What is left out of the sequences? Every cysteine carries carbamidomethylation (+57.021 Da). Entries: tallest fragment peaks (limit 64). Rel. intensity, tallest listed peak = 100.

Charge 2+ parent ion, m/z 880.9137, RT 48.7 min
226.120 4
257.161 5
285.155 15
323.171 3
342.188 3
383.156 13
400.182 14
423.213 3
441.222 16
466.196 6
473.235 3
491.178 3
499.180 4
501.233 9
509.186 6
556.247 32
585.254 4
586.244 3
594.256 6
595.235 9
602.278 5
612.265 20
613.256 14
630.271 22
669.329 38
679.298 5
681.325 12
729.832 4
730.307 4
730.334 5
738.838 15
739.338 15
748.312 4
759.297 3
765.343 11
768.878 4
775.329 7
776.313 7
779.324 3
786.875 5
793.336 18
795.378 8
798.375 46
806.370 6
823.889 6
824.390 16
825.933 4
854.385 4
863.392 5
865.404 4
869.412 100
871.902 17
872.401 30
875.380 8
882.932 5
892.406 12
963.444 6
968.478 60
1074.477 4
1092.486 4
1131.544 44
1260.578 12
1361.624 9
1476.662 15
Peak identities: {"441.22": "y3", "556.25": "y4", "669.33": "y5", "798.38": "y6", "869.41": "y7", "968.48": "y8", "1131.54": "y9", "1260.58": "y10", "1361.62": "y11", "681.33": "y11^2+", "1476.66": "y12", "738.84": "y12^2+", "795.38": "y13^2+", "823.89": "y14^2+", "285.16": "b3", "400.18": "b4", "501.23": "b5", "630.27": "b6", "793.34": "b7", "892.41": "b8", "963.44": "b9", "1092.49": "b10", "423.21": "y3-H2O", "729.83": "y12-H2O^2+", "383.16": "b4-NH3", "612.27": "b6-H2O", "613.26": "b6-NH3", "775.33": "b7-H2O", "776.31": "b7-NH3", "875.38": "b8-NH3", "1074.48": "b10-H2O", "257.16": "a3", "473.24": "a5", "602.28": "a6", "765.34": "a7", "871.90": "parent-H2O^2+", "872.40": "parent-NH3^2+", "509.19": "DTEY internal", "730.33": "y12-H2O^2+ isotope", "739.34": "y12^2+ isotope"}
Best match: NGIDTEYVAELDEHR
Conf.: confident
Modified residues: none | Cleavages seen: 12 of 14 | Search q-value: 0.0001 | Neutral mass: 1759.813 Da | Residues the ladder does not order: E13-R15

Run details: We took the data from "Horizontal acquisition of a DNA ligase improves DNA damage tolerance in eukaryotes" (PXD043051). The sample comes from Adineta vaga. Sample details: material: whole animal soluble protein extract. For digestion, trypsin was used. Which instrument? timsTOF Pro.